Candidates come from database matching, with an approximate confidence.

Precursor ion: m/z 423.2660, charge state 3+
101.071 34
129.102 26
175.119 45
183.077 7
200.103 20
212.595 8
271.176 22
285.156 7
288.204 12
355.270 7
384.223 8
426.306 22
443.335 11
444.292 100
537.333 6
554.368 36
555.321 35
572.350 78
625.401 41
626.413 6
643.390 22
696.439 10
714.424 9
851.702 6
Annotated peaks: y1 175.12, y2 288.20, y4 444.29, y5 572.35, y6 643.39, y7 714.42, b3 355.27, b4 426.31, b5 554.37, b6 625.40, b7 696.44, y2-NH3 271.18, y5-NH3 555.32, b5-NH3 537.33, internal-AQ 200.10, internal-QGV 285.16, internal-IAQA 384.22, immonium Q 101.07
Leading candidate: KLIAQAAQGVLR (prob. 99%)
Molecular formula: C56H102N18O15 | Precursor error: -0.8 ppm | Share of listed intensity explained: 89% | Bond coverage: 8 of 11 | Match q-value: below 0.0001 | From protein: NAD-dependent succinate-semialdehyde dehydrogenase (NMQ05_14295, A0ACD4B3R4) | Location: 245-256 | Residues the ladder does not order: K1-I3, G9-V10

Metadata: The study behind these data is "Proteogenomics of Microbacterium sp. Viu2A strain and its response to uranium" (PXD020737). Source organism: Microbacterium sp. Conditions of this sample: strain: Viu2A. Digest: trypsin. Instrument used: Q Exactive HF.